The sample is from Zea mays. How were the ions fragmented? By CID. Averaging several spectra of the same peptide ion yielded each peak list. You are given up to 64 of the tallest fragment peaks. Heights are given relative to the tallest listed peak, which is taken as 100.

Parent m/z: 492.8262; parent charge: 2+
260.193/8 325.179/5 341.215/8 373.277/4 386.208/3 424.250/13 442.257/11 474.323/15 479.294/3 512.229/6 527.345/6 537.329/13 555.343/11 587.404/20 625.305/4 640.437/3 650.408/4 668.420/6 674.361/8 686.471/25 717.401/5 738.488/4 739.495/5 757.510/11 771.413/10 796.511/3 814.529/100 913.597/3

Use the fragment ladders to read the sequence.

The precursor appears at m/z 492.8262 with charge 2+; its neutral mass is 983.638 Da.

y ions in order from the C-terminus, measured from water plus a proton (19.018):
y2 260.193: +241.175 = a gap consistent with K + L/I
y3 373.277: +113.084 = L/I
y4 474.323: +101.046 = T
y5 587.404: +113.081 = L/I
y6 686.471: +99.067 = V
y7 757.510: +71.039 = A
y8 814.529: +57.019 = G
y9 913.597: +99.068 = V
The gap from the last y ion to the whole peptide (MH+) is 71.05, which corresponds to A

These steps get as far as AVGAVLTL{241.175}, leaving the gaps open. Any L could be I.

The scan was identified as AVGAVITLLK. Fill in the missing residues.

The gap of 241.175 is LK, calculated 241.179.
Calculated mass 983.638 Da; observed 983.638 Da.

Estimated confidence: secure, 99%
Ions assigned:
mz,ion
260.193,y2
341.215,GAVI internal
373.277,y3
474.323,y4
587.404,y5
686.471,y6
739.495,y7-H2O
757.510,y7
796.511,y8-H2O
814.529,y8
913.597,y9